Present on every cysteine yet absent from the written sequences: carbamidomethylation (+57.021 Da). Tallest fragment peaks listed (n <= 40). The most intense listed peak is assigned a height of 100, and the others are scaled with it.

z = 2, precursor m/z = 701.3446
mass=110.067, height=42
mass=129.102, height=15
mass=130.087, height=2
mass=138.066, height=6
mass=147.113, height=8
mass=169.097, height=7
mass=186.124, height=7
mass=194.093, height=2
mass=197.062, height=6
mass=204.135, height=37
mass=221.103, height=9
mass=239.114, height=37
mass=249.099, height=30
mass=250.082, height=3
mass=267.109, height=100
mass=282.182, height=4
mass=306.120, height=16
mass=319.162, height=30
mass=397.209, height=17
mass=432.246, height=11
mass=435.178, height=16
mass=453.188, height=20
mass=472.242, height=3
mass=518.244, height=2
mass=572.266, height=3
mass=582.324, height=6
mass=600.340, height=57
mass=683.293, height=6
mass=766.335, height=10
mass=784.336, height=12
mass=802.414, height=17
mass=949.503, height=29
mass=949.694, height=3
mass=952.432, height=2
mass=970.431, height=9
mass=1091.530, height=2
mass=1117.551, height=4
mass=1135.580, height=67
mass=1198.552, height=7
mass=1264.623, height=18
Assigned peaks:
y1 +K: 147.113
y2 +G: 204.135
y3 +D: 319.162
y4 +I: 432.246
y6 +PA: 600.340
y9 +FTT: 949.503
y10 +W: 1135.580
y11 +E: 1264.623
b2 +HE: 267.109
b3 +W: 453.188
b10: 1198.552
y1-H2O: 129.102
y1-NH3: 130.087
y2-H2O: 186.124
y6-H2O: 582.324
b2-H2O: 249.099
b3-H2O: 435.178
b5-H2O: 683.293
b6-H2O: 784.336
b8-H2O: 952.432
a2: 239.114
internal PA: 169.097
internal PAI: 282.182
internal PAID: 397.209
Candidate: HEWFTTPAIDGK (confidence 0.99)
Modified residues: none; Explained intensity: 80%; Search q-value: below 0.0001; From protein: Leukotriene A-4 hydrolase homolog (SMACR_09169, A0A8S9A0X3); Protein positions: 864-875; Protein's organism: Sordaria macrospora; Precursor neutral mass: 1400.675 Da

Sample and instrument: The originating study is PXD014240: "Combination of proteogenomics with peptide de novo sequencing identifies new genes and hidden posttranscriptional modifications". Sample from Sordaria macrospora. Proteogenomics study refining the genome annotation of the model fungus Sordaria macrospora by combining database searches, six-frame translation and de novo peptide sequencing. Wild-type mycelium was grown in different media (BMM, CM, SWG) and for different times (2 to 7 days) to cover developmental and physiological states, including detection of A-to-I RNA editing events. Conditions of this sample: strain: R19027 (wild type); genotype: wild type; genome: PRJNA391581; material: mycelium; time: 7 days; medium: BMM liquid medium; method: trypsin digestion, pH 8. Digestion of the proteins employed trypsin.